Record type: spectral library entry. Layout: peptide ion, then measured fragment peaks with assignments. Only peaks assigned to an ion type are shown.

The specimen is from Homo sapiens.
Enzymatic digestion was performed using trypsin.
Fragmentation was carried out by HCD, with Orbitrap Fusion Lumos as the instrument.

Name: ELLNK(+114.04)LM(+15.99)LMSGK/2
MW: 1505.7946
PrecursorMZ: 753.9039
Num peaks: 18
129.102 28 y1-H2O
147.113 23 y1
204.133 30 y2
215.139 81 a2
243.134 74 b2
291.166 96 y3
357.188 32 int. NK(+114.04)
422.208 42 y4
470.268 24 b4
535.294 49 y5
576.299 37 y9^2
632.843 34 y10^2
682.331 72 y6
744.890 23 p-H2O^2
795.411 100 y7
1037.553 53 y8
1151.588 76 y9
1200.676 27 y10-CH4SO
Chance of being right: 0.99

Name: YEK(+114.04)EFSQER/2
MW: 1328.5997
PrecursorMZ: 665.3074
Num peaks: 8
136.075 46 imm(Y)
265.120 29 a2
293.115 28 b2
432.220 35 y3
519.254 100 y4
535.248 35 b3
795.367 85 y6
1037.497 47 y7
Chance of being right: 0.99